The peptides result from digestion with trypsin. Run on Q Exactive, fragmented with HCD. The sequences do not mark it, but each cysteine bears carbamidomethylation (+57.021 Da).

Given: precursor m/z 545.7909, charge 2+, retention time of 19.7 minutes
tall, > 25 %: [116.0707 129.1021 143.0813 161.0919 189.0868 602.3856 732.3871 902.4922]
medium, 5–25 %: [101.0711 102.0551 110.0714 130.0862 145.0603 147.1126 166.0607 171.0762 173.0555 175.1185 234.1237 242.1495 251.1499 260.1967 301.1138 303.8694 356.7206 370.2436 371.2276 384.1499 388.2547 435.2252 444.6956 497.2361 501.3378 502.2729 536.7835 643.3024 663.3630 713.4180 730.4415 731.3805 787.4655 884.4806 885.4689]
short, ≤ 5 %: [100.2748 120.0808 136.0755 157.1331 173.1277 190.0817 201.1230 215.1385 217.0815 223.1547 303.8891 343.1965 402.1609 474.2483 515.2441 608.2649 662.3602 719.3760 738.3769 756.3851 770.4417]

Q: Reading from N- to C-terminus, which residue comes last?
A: K = lysine.

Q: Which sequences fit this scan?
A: STN[Deamidated]GQTIQLK
Reliability: near certain, 99%
Next best: none found

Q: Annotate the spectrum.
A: 902.4922 y8; 161.0919 a2; 189.0868 b2; 602.3856 y5; 129.1021 y1-H2O; 147.1126 y1; 787.4655 y7; 388.2547 y3; 260.1967 y2; 501.3378 y4; 370.2436 y3-H2O; 371.2276 y3-NH3; 130.0862 y1-NH3; 885.4689 y8-NH3; 730.4415 y6; 171.0762 b2-H2O; 242.1495 internal IQ; 713.4180 y6-NH3; 536.7835 parent-H2O++; 301.1138 internal N[Deamidated]GQ; 173.0555 internal N[Deamidated]G; 884.4806 y8-H2O; 145.0603 internal N[Deamidated]G-CO; 502.2729 y9++; 356.7206 y6-H2O++; 101.0711 immonium Q; 343.1965 internal QTI; 402.1609 internal TN[Deamidated]GQ; 215.1385 internal TI; 217.0815 internal TN[Deamidated]; 770.4417 y7-NH3

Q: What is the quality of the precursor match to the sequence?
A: Using the theoretical m/z of 545.7906, one obtains an error of +0.6 ppm.

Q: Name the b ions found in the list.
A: b2.

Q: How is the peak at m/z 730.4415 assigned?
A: At m/z 730.4415 the ion is y6, which denotes the last 6 residues (QTIQLK), charge 1+.